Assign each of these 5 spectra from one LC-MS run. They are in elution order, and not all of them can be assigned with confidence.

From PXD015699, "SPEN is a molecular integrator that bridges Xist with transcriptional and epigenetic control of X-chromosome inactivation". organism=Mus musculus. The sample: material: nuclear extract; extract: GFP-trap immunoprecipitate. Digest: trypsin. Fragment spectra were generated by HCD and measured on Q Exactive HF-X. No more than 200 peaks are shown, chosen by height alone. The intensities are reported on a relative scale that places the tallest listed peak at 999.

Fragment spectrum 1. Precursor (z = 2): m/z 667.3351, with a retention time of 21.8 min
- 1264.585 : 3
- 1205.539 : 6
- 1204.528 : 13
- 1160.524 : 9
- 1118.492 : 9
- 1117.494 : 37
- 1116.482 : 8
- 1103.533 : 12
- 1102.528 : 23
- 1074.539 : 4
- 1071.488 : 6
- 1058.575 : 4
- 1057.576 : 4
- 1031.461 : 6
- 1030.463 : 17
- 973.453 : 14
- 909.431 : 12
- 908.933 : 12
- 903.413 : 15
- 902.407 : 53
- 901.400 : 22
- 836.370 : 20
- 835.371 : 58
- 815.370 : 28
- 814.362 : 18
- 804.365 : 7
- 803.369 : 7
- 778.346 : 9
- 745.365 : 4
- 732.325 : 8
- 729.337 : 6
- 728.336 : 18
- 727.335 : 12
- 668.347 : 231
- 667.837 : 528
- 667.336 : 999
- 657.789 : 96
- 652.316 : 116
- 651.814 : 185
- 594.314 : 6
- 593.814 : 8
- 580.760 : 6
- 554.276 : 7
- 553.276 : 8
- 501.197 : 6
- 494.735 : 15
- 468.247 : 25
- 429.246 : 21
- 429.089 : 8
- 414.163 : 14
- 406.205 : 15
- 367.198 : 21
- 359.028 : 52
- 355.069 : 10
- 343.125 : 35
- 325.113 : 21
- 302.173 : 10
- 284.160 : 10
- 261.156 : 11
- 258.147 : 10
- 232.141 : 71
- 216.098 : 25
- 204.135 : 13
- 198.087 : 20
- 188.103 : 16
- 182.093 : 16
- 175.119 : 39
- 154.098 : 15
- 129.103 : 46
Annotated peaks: none made
ID: unknown

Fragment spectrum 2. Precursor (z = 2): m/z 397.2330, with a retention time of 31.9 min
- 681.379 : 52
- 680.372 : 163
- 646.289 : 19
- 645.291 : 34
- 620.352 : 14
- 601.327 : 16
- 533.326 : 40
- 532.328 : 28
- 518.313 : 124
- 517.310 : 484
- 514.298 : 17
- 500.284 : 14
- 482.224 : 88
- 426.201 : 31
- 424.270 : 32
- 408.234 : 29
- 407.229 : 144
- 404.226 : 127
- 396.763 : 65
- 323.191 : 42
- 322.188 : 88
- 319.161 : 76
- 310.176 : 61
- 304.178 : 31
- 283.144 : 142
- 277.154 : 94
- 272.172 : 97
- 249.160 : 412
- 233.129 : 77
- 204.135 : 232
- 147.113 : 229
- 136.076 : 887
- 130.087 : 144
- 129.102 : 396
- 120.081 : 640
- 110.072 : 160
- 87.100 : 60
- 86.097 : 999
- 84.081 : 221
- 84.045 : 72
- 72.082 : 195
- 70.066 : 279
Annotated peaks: none made
ID: unassigned

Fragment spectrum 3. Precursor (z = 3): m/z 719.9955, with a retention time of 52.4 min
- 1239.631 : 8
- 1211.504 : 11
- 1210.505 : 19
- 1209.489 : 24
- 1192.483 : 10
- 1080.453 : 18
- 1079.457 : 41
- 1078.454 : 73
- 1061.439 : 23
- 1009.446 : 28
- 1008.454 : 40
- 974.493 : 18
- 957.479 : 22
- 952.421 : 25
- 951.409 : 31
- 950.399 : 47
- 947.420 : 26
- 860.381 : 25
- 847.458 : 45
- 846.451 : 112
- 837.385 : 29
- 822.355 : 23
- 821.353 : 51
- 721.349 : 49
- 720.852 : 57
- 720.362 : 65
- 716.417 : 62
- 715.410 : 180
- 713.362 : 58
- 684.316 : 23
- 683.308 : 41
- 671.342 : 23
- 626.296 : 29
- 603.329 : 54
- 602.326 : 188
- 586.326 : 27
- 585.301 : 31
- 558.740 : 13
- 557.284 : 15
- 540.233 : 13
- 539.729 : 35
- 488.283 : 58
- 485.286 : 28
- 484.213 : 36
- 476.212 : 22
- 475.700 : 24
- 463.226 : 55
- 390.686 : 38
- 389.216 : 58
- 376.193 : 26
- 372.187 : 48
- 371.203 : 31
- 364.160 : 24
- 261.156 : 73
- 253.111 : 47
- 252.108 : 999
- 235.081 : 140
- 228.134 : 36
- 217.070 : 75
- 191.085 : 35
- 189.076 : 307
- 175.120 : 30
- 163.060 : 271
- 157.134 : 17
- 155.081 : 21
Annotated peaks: none made
ID: no reliable match
Several fragments fit a peptide of similar m/z: GGGGYGGSGDGYNGFGNDGGYGGGGPGYSGGSR, 4+, precursor 719.29. Ions: 175.12 (y1); 376.19 (y4); 463.23 (y5); 683.31 (y7); 837.39 (y9); 1008.45 (y12)

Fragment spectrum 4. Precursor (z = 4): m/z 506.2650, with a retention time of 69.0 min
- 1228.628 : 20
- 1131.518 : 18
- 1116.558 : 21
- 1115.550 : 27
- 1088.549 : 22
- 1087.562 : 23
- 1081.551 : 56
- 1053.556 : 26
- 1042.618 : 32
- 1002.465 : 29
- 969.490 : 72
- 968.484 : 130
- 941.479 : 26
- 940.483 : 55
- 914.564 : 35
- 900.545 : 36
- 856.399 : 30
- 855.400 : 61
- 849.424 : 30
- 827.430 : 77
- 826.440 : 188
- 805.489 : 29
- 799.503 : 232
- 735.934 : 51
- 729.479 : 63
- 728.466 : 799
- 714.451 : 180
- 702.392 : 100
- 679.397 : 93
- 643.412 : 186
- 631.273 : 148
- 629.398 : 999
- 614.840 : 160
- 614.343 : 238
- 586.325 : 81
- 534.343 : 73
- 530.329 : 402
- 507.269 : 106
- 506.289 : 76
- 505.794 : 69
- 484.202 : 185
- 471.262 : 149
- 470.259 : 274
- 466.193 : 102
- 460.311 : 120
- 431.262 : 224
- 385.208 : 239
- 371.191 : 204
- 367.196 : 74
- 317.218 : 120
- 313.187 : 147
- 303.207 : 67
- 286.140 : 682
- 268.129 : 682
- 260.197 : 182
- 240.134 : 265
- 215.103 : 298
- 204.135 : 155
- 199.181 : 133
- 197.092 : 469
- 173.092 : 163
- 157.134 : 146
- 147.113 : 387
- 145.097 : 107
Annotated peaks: none made
ID: none found

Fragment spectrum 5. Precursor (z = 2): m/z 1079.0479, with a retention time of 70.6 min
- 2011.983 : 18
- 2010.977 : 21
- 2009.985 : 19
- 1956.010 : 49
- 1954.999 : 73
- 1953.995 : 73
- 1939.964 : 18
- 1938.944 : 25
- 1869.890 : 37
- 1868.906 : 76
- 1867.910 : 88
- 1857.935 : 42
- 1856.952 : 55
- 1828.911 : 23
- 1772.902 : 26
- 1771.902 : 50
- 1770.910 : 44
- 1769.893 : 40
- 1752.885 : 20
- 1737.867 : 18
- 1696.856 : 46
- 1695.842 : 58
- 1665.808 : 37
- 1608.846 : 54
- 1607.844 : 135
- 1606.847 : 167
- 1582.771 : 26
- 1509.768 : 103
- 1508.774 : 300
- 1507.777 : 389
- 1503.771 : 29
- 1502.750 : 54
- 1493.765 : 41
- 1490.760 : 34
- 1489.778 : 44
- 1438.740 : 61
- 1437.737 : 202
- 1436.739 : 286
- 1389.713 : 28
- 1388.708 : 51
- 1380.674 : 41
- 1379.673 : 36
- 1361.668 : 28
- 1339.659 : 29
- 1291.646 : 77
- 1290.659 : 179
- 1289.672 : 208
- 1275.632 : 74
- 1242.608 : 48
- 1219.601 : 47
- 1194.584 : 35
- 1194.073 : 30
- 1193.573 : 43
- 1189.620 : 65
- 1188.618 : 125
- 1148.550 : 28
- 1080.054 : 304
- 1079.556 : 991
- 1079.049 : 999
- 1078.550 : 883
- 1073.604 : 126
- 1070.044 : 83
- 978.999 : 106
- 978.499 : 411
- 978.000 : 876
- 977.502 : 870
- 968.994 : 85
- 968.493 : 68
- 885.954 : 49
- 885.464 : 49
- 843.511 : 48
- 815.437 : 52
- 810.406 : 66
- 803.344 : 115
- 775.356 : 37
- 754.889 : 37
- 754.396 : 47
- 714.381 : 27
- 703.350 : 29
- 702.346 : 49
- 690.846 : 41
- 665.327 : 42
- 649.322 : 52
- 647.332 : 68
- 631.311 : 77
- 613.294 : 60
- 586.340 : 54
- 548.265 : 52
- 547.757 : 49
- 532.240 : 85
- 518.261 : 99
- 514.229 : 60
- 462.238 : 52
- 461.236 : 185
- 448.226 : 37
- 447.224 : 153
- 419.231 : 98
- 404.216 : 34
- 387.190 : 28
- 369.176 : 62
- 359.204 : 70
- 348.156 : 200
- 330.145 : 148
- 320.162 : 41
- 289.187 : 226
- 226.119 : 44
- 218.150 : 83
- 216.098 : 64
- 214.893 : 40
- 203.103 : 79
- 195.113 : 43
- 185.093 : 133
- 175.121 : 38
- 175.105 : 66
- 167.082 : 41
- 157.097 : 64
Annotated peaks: 175.12 (y1 +R); 359.20 (y3 +PS); 815.44 (y8); 1188.62 (y11 +LEM); 1275.63 (y12 +S); 1388.71 (y13 +L); 1502.75 (y14 +N); 1828.91 (y18); 216.10 (b2 +SQ); 369.18 (b4-NH3); 1070.04 (parent-H2O++); 1079.05 (parent++); 1079.56 (parent++ iso1); 1080.05 (parent++ iso2); 1189.62 (y11 iso1); 1389.71 (y13 iso1)
ID: SQLGPTANLSLEMGTGQLPSR
Estimated confidence: 0.75